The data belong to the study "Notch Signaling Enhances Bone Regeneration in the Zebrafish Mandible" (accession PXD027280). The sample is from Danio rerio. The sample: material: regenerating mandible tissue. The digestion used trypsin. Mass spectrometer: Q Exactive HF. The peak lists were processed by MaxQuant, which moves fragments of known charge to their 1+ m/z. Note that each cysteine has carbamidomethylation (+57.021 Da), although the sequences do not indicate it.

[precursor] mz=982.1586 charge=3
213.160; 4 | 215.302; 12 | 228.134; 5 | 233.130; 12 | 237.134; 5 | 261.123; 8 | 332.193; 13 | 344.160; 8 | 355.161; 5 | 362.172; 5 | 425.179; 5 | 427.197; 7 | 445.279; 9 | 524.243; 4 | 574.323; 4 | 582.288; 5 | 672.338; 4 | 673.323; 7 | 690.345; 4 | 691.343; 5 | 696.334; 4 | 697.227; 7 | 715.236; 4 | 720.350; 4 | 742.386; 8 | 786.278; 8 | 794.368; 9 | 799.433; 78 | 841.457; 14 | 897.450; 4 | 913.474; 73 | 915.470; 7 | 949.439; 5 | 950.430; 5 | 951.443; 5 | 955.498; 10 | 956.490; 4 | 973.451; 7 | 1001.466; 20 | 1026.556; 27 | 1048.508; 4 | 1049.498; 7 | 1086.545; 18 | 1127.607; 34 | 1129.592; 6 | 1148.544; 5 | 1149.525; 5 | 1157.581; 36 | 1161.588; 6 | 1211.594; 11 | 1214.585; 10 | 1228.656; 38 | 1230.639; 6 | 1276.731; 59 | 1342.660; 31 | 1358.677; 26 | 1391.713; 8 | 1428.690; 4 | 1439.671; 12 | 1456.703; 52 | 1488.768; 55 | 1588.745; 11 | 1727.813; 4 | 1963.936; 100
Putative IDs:
1. IVQTYHVNMAGQNPYTTINPQEINAK | confident, 99%
PTMs: none; Molecular formula: C129H202N36O41S; Precursor mass error: -0.3 ppm; Bond coverage: 18 of 25; Organism: Danio rerio; Neutral mass: 2943.454 Da; Residues whose order the peaks leave open: I1-V2, Q3-H6, P20-Q21, N24-K26
Annotated peaks:
799.433: y7
913.474: y8
1488.768: y13
1456.703: b13
1228.656: y11
1157.581: b10
1127.607: y10
1342.660: b12
1026.556: y9
1086.545: b9
841.457: b7
332.193: y3
233.130: internal-PY-CO
1439.671: b13-NH3
955.498: b8
1214.585: b11
445.279: y4
742.386: b6
344.160: internal-PYT-H2O
1391.713: y12
261.123: internal-PY
951.443: b17-NH3++
237.134: internal-HV
362.172: internal-PYT
355.161: internal-PQE
582.288: internal-PQEIN
228.134: internal-VQ
720.350: b13-NH3++
574.323: y5
213.160: b2
690.345: internal-PYTTIN